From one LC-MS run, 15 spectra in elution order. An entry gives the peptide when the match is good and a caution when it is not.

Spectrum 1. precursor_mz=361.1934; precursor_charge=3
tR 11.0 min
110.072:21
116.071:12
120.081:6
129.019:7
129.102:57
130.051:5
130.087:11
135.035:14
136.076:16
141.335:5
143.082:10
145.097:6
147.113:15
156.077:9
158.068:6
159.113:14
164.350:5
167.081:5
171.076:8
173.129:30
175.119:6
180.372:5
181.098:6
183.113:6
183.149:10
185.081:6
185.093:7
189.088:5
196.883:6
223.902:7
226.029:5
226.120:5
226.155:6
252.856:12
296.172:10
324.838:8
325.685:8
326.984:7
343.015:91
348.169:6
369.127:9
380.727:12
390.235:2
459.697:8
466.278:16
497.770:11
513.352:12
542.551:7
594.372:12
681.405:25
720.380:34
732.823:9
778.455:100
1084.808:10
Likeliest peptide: STDPSKYRK
Estimated probability: 0.99
Runners-up: none
Bonds covered: 7 of 8; Taxon: Homo sapiens; Residues the ladder does not order: Y7-R8
Fragment matches: y_1-H2O 129.102 | y_1-NH3 130.087 | imm(Y) 136.076 | y_1 147.113 | b_2-H2O 171.076 | b_2 189.088 | y_6-H2O²⁺ 380.727 | y_3 466.278 | y_8²⁺ 497.770 | y_4 594.372 | y_5 681.405 | y_6 778.455

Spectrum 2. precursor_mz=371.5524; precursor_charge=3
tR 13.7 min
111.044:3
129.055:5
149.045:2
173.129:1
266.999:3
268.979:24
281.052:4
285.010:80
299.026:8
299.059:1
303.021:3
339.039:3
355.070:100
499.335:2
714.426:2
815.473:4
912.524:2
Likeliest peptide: VTPTSQPVRK
Estimated probability: 0.90
Runners-up: none
Bonds covered: 4 of 9; Taxon: Homo sapiens; Residues the ladder does not order: V1-T2, S5-Q6, P7-K10
Fragment matches: a_2 173.129 | y_4 499.335 | y_6 714.426 | y_7 815.473 | y_8 912.524

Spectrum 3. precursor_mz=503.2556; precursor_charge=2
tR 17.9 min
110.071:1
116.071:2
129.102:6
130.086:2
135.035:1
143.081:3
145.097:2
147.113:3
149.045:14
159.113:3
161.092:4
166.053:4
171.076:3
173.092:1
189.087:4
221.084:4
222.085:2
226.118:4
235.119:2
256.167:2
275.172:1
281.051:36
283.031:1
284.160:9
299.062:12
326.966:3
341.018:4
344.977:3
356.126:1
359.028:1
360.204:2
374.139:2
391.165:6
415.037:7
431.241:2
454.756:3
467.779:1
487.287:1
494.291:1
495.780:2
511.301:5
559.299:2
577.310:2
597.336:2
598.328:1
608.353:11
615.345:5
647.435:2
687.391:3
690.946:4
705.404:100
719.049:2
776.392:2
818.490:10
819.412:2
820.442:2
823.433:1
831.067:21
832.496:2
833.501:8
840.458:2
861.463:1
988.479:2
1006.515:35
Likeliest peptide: KSSLAQPQM(+15.99)
Estimated probability: 0.90
Runners-up: none
Bonds covered: 3 of 8; Taxon: Homo sapiens; Residues the ladder does not order: K1-A5, P7-Q8
Fragment matches: y_1 166.053 | a_3 275.172 | y_3-NH3 374.139 | y_3 391.165 | b_5 487.287 | b_6-H2O 597.336 | b_6 615.345 | b_8-NH3 823.433 | b_8 840.458
Another precursor seems to contribute: STIPPHVQK, charge 2, m/z 503.79; its peaks: y_1 147.113 | b_2 189.087 | y_4 511.301 | y_5 608.353 | y_6 705.404 | y_7 818.490

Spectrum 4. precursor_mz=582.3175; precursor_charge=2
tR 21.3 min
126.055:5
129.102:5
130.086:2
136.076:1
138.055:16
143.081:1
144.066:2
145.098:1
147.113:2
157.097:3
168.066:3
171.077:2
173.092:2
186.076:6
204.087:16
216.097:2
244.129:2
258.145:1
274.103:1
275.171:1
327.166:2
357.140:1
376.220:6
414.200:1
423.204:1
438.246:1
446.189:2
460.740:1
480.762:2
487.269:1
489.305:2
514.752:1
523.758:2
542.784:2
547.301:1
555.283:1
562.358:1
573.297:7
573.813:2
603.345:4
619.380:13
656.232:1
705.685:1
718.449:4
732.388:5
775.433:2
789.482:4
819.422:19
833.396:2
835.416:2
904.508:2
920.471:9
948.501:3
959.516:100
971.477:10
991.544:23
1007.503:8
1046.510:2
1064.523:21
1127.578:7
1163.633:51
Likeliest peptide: ATSDAVGSSLKK
Estimated probability: 0.90
Runners-up: none
Bonds covered: 7 of 11; Taxon: Homo sapiens; Residues the ladder does not order: A1-T2, S8-K11
Fragment matches: y_1-H2O 129.102 | y_1-NH3 130.086 | a_2 145.098 | y_1 147.113 | b_2 173.092 | b_4-H2O 357.140 | b_5 446.189 | y_10-H2O²⁺ 487.269 | y_5 562.358 | y_6 619.380 | y_7 718.449 | y_8 789.482 | y_9 904.508 | y_10 991.544 | precursor 1163.633

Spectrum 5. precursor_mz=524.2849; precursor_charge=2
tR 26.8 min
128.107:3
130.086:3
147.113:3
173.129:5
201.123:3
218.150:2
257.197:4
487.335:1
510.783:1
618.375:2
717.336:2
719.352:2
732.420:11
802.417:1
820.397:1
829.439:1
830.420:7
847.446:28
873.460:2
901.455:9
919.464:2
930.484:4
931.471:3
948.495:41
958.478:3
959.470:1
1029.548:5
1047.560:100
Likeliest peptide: VTDNMRIAK
Estimated probability: 0.99
Runners-up: none
Bonds covered: 8 of 8; Taxon: Homo sapiens; Residues the ladder does not order: none
Fragment matches: y_1-NH3 130.086 | y_1 147.113 | a_2 173.129 | b_2 201.123 | y_2 218.150 | y_4 487.335 | y_5 618.375 | b_6 717.336 | y_6 732.420 | y_7-H2O 829.439 | b_7 830.420 | y_7 847.446 | a_8 873.460 | b_8 901.455 | y_8-H2O 930.484 | y_8-NH3 931.471 | y_8 948.495 | precursor 1047.560

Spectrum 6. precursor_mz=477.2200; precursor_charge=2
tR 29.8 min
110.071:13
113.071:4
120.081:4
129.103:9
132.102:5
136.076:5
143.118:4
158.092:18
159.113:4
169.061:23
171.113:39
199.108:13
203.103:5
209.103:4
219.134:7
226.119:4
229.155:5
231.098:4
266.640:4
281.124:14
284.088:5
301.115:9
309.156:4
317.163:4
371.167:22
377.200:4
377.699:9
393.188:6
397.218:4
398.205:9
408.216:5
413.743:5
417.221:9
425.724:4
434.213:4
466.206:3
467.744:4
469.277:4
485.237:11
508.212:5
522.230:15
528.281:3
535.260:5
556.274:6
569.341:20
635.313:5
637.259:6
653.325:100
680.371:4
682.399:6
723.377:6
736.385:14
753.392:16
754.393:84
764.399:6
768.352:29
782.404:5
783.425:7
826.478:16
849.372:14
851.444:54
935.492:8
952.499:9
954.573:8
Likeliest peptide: NADPASHEI
Estimated probability: 0.99
Runners-up: none
Bonds covered: 6 of 8; Taxon: Homo sapiens; Residues the ladder does not order: N1-A2, H7-E8
Fragment matches: imm(H) 110.071 | y_1 132.102 | a_2 158.092 | b_2-NH3 169.061 | b_3-NH3 284.088 | b_3 301.115 | PASH internal 393.188 | y_3 398.205 | y_4 485.237 | PASHE internal 522.230 | y_5 556.274 | y_6-H2O 635.313 | y_6 653.325 | y_7 768.352

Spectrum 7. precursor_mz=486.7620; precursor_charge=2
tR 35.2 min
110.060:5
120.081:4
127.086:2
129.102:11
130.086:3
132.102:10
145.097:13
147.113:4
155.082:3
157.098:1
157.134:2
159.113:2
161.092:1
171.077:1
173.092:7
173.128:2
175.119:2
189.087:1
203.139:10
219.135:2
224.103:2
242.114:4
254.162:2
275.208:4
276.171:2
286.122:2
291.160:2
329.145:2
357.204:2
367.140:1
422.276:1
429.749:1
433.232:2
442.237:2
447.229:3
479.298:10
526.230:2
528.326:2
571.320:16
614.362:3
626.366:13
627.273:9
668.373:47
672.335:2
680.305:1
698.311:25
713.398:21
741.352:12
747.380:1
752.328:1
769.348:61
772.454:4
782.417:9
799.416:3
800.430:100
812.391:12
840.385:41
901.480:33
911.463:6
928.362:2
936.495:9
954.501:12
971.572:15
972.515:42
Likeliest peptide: ATSSFGFKK
Estimated probability: 0.99
Runners-up: none
Bonds covered: 8 of 8; Taxon: Homo sapiens; Residues the ladder does not order: none
Fragment matches: imm(F) 120.081 | y_1-H2O 129.102 | y_1-NH3 130.086 | a_2 145.097 | y_1 147.113 | b_2-H2O 155.082 | TS-CO internal 161.092 | TS-H2O internal 171.077 | b_2 173.092 | TS internal 189.087 | b_3-H2O 242.114 | y_2 275.208 | FK internal 276.171 | b_4-H2O 329.145 | y_6²⁺ 357.204 | y_3 422.276 | y_8-H2O²⁺ 442.237 | y_4 479.298 | y_5 626.366 | b_7-H2O 680.305 | b_7 698.311 | y_6 713.398 | y_7-H2O 782.417 | y_7 800.430 | y_8 901.480 | precursor 972.515

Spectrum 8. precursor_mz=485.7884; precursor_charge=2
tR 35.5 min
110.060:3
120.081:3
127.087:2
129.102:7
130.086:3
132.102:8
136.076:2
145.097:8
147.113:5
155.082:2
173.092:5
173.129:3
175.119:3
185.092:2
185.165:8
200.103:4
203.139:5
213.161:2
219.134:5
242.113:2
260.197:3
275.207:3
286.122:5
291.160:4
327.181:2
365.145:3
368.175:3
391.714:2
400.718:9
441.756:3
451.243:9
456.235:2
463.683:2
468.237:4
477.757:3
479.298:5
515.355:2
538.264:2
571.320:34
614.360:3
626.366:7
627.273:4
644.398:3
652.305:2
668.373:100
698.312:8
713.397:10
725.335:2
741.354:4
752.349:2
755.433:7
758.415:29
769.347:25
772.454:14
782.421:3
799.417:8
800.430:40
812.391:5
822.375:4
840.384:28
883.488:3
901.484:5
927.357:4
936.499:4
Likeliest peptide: IVSGTLPQR
Estimated probability: 0.40
Runners-up: none
Fragment matches: y_1 175.119 | a_2 185.165 | b_2 213.161 | y_5 614.360 | y_7 758.415
Another precursor seems to contribute: ATSSFGFKK, charge 2, m/z 486.76; its peaks: y_1 147.113 | b_2 173.092 | y_2 275.207 | y_4 479.298 | y_5 626.366 | b_7 698.312 | y_6 713.397 | y_7 800.430 | y_8 901.484

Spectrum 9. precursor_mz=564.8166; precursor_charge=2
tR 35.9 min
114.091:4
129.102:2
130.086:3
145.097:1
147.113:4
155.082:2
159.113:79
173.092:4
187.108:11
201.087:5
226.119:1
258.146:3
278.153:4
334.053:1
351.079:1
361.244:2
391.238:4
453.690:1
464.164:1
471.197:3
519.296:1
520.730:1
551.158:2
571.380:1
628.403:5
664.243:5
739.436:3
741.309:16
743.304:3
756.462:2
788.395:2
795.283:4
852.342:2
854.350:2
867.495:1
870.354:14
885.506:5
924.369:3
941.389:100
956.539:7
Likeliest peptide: ATAEQGPILTK
Estimated probability: 0.90
Runners-up: none
Bonds covered: 7 of 10; Taxon: Homo sapiens; Residues the ladder does not order: A1-T2, P7-I8, L9-T10
Fragment matches: y_1-H2O 129.102 | y_1-NH3 130.086 | a_2 145.097 | y_1 147.113 | b_2-H2O 155.082 | b_2 173.092 | b_3-H2O 226.119 | y_3 361.244 | y_5 571.380 | y_6 628.403 | y_7-NH3 739.436 | y_7 756.462 | y_8-H2O 867.495 | y_8 885.506 | y_9 956.539

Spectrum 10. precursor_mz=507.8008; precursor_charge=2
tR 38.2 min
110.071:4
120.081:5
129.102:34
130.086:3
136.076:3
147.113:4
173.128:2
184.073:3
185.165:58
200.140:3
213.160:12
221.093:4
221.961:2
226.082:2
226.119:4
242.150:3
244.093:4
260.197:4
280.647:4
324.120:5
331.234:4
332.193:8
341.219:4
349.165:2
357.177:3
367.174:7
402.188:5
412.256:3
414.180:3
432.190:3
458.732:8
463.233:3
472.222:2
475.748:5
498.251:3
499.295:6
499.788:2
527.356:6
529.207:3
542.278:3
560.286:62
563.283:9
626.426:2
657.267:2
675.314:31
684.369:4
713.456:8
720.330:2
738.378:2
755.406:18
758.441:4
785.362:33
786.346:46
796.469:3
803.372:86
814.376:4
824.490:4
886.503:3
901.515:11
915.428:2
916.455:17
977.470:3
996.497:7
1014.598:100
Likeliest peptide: KQNAELAKL
Estimated probability: 0.75
Runners-up: KVDGANVALK - 0.05
Fragment matches (best match): y_2 260.197 | y_3 331.234 | b_6 684.369 | b_7-NH3 738.378 | b_7 755.406 | y_7 758.441 | y_8 886.503 | precursor 1014.598
Another precursor seems to contribute: VIQDPMGQK, charge 2, m/z 508.27; its peaks: y_1 147.113 | b_2 213.160 | y_3 332.193 | b_3 341.219 | y_4 463.233 | y_5 560.286 | y_6 675.314 | y_7 803.372 | y_8 916.455

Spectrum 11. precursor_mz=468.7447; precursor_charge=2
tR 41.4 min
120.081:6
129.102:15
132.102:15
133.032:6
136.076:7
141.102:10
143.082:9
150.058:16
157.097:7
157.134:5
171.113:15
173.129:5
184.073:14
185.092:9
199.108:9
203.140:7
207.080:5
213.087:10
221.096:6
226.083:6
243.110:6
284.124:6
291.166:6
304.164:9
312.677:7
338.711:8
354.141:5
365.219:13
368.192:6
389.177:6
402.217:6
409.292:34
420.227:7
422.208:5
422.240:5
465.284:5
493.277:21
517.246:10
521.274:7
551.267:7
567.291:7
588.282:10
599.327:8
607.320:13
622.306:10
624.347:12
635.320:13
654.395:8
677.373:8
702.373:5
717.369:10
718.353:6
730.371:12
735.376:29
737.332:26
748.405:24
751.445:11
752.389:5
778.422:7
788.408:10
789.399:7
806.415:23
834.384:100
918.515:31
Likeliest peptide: STLNVMSGK
Estimated probability: 0.90
Runners-up: none
Bonds covered: 5 of 8; Taxon: Homo sapiens; Residues the ladder does not order: S1-T2, S7-K9
Fragment matches: y_1-H2O 129.102 | y_3 291.166 | y_4 422.208 | y_5 521.274 | y_6 635.320 | y_7 748.405
Another precursor seems to contribute: TPDAMKAAM, charge 2, m/z 468.22; its peaks: y_1 150.058 | b_2 199.108 | y_2 221.096 | y_4 420.227 | y_5 551.267 | y_6 622.306 | y_7 737.332 | y_8 834.384

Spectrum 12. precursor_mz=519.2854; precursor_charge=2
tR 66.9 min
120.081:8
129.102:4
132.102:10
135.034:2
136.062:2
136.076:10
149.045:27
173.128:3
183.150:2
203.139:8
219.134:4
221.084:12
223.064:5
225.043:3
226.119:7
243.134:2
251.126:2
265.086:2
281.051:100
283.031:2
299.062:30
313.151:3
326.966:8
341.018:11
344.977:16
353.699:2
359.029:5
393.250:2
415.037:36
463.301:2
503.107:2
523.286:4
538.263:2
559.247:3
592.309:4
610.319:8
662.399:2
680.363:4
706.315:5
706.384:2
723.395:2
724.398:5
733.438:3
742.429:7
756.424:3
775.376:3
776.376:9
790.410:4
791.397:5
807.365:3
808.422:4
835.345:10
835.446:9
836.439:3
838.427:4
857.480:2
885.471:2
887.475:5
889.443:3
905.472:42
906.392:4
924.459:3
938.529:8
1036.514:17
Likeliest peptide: SPLPQSPQAL
Estimated probability: 0.90
Runners-up: none
Bonds covered: 4 of 9; Taxon: Homo sapiens; Residues the ladder does not order: S1-Q5, P7-Q8
Fragment matches: y_1 132.102 | y_2 203.139 | b_5 523.286 | b_6-H2O 592.309 | b_6 610.319 | b_9-NH3 889.443

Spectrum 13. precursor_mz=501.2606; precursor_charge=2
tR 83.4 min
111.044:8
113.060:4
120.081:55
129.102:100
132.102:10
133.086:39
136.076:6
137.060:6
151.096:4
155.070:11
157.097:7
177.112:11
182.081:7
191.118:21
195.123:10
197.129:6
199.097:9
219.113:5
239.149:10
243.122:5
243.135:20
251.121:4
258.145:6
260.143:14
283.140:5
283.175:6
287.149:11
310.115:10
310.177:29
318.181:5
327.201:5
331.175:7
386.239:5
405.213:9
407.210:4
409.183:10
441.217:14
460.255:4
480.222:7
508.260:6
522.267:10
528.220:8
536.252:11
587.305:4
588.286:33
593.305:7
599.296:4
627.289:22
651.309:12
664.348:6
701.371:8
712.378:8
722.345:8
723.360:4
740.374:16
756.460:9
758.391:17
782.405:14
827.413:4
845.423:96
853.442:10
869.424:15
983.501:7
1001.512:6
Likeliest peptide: GVSGIFMKY
Estimated probability: 0.99
Runners-up: none
Bonds covered: 7 of 8; Taxon: Homo sapiens; Residues the ladder does not order: G1-V2
Fragment matches: imm(F) 120.081 | a_2 129.102 | imm(Y) 136.076 | b_2 157.097 | y_1 182.081 | SGI internal 258.145 | MK internal 260.143 | b_4-H2O 283.140 | y_2 310.177 | GIF internal 318.181 | SGIF internal 405.213 | FMK internal 407.210 | y_3 441.217 | y_4 588.286 | y_5 701.371 | y_6 758.391 | y_7-H2O 827.413 | y_7 845.423 | precursor 1001.512
Another precursor seems to contribute: FADGHVLEL, charge 2, m/z 500.76; its peaks: y_1 132.102 | b_2 219.113 | b_5 528.220 | b_6 627.289 | b_7 740.374 | y_7 782.405 | y_8 853.442

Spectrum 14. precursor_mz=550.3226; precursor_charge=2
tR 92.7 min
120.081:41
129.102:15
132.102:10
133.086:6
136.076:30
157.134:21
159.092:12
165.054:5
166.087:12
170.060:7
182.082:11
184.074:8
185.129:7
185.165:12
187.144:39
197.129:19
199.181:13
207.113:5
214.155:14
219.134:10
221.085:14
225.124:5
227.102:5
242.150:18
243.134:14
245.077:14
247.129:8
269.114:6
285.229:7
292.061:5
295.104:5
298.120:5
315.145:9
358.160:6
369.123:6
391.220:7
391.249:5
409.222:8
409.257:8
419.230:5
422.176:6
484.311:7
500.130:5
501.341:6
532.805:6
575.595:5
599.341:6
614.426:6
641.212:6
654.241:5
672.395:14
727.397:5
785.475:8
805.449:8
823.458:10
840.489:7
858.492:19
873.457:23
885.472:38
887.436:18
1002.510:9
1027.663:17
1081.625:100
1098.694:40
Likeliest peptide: QIDELKLQL
Estimated probability: 0.90
Runners-up: none
Bonds covered: 6 of 8; Taxon: Homo sapiens; Residues the ladder does not order: Q1-I2, D3-E4
Fragment matches: y_1 132.102 | a_2 214.155 | b_2-NH3 225.124 | b_2 242.150 | y_2-NH3 243.134 | y_4-NH3 484.311 | y_4 501.341 | y_5 614.426 | b_6 727.397 | b_7-NH3 823.458 | b_7 840.489 | y_7 858.492

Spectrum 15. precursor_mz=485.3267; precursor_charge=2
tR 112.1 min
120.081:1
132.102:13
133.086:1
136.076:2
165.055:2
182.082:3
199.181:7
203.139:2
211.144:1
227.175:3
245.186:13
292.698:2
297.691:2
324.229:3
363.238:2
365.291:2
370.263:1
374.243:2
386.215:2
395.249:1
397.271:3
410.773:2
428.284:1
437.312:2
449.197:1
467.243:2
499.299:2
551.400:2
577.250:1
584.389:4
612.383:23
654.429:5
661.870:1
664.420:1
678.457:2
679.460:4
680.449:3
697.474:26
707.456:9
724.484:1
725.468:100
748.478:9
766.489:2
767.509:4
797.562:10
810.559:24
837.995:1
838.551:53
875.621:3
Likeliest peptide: ATGRLLLLL
Estimated probability: 0.98
Runners-up: none
Bonds covered: 6 of 8; Taxon: Homo sapiens; Residues the ladder does not order: A1-T2, G3-R4
Fragment matches: y_1 132.102 | y_2-H2O 227.175 | y_2 245.186 | b_6-H2O²⁺ 297.691 | b_7²⁺ 363.238 | b_4 386.215 | b_8-H2O²⁺ 410.773 | b_5 499.299 | a_6 584.389 | b_6 612.383 | a_7 697.474 | b_7-H2O 707.456 | b_7 725.468 | y_7 797.562 | a_8 810.559 | b_8 838.551

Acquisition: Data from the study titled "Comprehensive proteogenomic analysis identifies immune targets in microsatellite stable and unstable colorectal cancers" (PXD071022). In terms of species, the sample is from Homo sapiens. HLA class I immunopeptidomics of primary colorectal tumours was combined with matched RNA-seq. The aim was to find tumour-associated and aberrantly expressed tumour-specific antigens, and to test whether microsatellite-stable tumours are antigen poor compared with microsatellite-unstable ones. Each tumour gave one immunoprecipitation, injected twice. Experimental condition: material: primary tumor tissue (colon); clinical group: gastrointestinal stromal tumor; extract: HLA class I peptides (W6/32 immunoprecipitation). Enzyme: none (no digestion step). Measurements were performed with Orbitrap Ascend as the instrument.